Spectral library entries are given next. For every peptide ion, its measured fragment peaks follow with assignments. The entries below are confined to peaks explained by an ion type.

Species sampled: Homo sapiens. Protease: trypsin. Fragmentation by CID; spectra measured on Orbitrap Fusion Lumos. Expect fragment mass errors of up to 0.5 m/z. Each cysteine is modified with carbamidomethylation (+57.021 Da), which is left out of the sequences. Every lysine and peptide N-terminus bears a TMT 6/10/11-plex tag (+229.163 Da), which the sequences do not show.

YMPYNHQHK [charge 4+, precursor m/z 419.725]
376.32	9	y1
385.09	53	y7+++
389.87	19	y4++
393.31	27	b1
394.45	5	b1 isotope
446.91	50	y5++
513.40	3	y2
524.31	49	b2
525.33	8	b2 isotope
528.29	24	y6++
577.04	100	y7++
P(correct): 99%

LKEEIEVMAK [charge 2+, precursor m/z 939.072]
376.36	30	y1
447.34	35	y2
578.53	63	y3
600.93	18	b6++
650.52	24	b7++
677.47	64	y4
700.63	34	b2
715.96	19	b8++
751.50	14	b9++
768.04	53	y9++
801.62	12	a3
806.56	53	y5
829.50	39	b3
919.47	49	y6
930.10	95	prec-H2O++
958.62	73	b4
959.47	11	b4 isotope
1048.62	45	y7
1049.51	19	y7 isotope
1071.82	44	b5
1172.81	12	a6
1177.69	47	y8
1200.77	100	b6
1299.90	82	b7
1300.72	17	b7 isotope
1430.84	74	b8
1431.89	11	b8 isotope
1501.91	60	b9
1534.83	26	y9
P(correct): 99%

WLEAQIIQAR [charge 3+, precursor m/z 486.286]
175.09	12	y1
229.21	8	y2-NH3
244.20	15	y4++
246.21	13	y2
300.65	21	y5++
365.10	73	y6++
374.25	53	y3
400.37	28	y7++
429.13	79	b5++
480.34	13	prec-H2O+++
529.39	12	b2
542.45	63	b7++
600.44	77	y5
601.42	11	y5 isotope
641.89	11	b9++
658.42	68	b3
659.41	7	b3 isotope
728.54	14	y6
729.45	23	b4
857.53	100	b5
858.50	23	b5 isotope
970.59	14	b6
P(correct): 99%